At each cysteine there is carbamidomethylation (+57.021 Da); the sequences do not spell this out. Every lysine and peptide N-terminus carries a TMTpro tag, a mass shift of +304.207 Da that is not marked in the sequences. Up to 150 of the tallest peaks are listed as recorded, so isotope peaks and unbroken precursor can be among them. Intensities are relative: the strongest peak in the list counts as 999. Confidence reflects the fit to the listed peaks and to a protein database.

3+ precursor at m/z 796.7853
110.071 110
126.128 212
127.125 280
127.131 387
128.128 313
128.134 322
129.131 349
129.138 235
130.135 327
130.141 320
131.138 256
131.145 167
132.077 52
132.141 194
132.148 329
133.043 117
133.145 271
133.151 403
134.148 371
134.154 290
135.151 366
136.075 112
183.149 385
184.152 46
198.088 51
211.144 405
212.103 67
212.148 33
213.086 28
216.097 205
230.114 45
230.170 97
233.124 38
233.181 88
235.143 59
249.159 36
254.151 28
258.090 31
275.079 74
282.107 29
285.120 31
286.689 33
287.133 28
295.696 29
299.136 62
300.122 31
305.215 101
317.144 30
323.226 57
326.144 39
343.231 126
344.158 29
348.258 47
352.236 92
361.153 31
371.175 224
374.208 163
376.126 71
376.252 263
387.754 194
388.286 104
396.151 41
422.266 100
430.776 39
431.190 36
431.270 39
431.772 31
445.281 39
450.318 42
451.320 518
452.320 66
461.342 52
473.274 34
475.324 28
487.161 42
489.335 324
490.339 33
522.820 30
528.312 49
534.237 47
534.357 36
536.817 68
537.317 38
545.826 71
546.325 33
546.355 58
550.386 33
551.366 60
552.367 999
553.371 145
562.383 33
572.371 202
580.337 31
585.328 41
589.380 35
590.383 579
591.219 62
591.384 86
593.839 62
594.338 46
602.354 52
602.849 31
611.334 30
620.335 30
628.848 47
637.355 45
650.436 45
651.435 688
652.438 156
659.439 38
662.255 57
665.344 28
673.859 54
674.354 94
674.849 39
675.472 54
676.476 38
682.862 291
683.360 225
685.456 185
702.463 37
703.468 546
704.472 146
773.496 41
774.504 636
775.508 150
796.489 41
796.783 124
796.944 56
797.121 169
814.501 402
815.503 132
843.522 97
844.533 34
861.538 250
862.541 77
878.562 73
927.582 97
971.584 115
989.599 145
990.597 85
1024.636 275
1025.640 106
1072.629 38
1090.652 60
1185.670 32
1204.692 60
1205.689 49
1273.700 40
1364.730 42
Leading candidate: AITIASQTNCPLYVTK - 99%
Modified residues: only the fixed ones; Monoisotopic mass: 2387.3380 Da; Intensity explained: 81%; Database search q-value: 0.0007
Ions assigned: y1 451.320, y2 552.367, y3 651.435, y4 814.501, y5 927.582, y6 1024.636, b1 376.252, b2 489.335, b3 590.383, b4 703.468, b5 774.504, b6 861.538, b7 989.599, b8 1090.652, b9 1204.692, y2-H2O 534.357, y4-H2O 796.489, b3-H2O 572.371, b4-H2O 685.456, b6-H2O 843.522, b7-H2O 971.584, b8-H2O 1072.629, a1 348.258, a2 461.342, a3 562.383, a4 675.472, p^3 796.783, internal PL-CO 183.149, internal SQ-H2O 198.088, internal PL 211.144, internal QT-H2O 212.103, internal SQ 216.097, internal QT 230.114, internal CP 258.090, internal NC 275.079, internal ASQ 287.133, internal SQT-H2O 299.136, internal SQT 317.144, internal QTN-H2O 326.144, internal QTN 344.158, internal CPL 371.175, internal PLY 374.208, internal TNC 376.126, internal SQTN 431.190, internal PLYV 473.274, internal CPLY 534.237, C(cam) immonium 133.043, Y immonium 136.075, whole tag 305.215, tag reporter 126.128, tag reporter 127.125, tag reporter 127.131, tag reporter 128.128, tag reporter 128.134, tag reporter 129.131, tag reporter 129.138, tag reporter 130.135, tag reporter 130.141, tag reporter 131.138, tag reporter 131.145, tag reporter 132.141, tag reporter 132.148, tag reporter 133.145, tag reporter 133.151, tag reporter 134.148, tag reporter 134.154, tag reporter 135.151, internal PL-CO iso1 184.152, internal PL iso1 212.148, y1 iso1 452.320, b2 iso1 490.339, y2 iso1 553.371, b3 iso1 591.384, y3 iso1 652.438, a4 iso1 676.476, b4 iso1 704.472, b5 iso1 775.508, p^3 iso1 797.121, y4 iso1 815.503, b6 iso1 862.541, b7 iso1 990.597, y6 iso1 1025.640, b9 iso1 1205.689

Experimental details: Organism of origin: Homo sapiens. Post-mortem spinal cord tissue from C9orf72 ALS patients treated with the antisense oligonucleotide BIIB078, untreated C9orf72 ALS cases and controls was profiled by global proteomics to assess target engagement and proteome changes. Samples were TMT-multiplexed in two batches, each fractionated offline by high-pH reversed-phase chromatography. The peptides result from digestion with trypsin. The spectra come from Orbitrap Astral, and fragmentation was by HCD.